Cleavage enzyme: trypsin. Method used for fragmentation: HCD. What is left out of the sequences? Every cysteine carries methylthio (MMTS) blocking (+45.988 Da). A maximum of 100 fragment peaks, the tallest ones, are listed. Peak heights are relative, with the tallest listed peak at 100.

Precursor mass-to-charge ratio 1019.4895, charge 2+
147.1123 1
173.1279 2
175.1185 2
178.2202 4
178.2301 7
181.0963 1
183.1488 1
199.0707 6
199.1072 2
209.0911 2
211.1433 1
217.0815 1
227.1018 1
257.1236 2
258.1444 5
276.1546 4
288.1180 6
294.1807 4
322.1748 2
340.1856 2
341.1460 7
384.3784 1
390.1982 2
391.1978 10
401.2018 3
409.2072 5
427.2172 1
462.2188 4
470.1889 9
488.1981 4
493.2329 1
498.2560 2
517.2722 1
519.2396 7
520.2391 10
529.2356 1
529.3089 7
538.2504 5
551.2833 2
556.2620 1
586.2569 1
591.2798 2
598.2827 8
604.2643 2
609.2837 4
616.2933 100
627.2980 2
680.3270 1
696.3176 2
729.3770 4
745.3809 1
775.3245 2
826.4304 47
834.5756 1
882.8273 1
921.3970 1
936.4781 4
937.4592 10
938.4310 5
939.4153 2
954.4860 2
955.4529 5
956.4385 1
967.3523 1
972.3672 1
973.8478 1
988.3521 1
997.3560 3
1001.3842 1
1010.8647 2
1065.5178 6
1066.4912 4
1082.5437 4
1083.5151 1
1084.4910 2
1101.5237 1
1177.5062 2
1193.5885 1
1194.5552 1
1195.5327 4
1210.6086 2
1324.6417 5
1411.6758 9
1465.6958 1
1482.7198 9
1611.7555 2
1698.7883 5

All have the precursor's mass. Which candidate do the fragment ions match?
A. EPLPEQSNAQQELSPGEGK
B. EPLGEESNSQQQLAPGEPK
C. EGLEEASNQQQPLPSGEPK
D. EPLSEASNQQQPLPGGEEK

Which one? D, EPLSEASNQQQPLPGGEEK.

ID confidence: firm
Labelled peaks: 147.11 y1 | 183.15 int PL-28 | 199.07 int SE-18 | 199.11 a2 | 209.09 b2-18 | 211.14 int PL | 217.08 int SE | 227.10 b2 | 257.12 int QQ | 258.14 y2-18 | 276.15 y2 | 288.12 int SEA | 322.17 b3-18 | 340.19 b3 | 341.15 int PGGE | 401.20 int LSEA | 409.21 b4-18 | 427.22 b4 | 462.22 y4 | 470.19 int PGGEE | 498.26 int PLSEA | 519.24 y5 | 538.25 b5-18 | 551.28 int PLPGGE | 556.26 b5 | 598.28 y6-18 | 609.28 b6-18 | 616.29 y6 | 627.30 b6 | 696.32 b7-18 | 729.38 y7 | 826.43 y8 | 936.48 y9-18 | 937.46 y9-17 | 954.49 y9 | 956.44 b9 | 1065.52 y10-17 | 1082.54 y10 | 1084.49 b10 | 1210.61 y11 | 1324.64 y12 | 1411.68 y13 | 1465.70 y14-17 | 1482.72 y14 | 1611.76 y15 | 1698.79 y16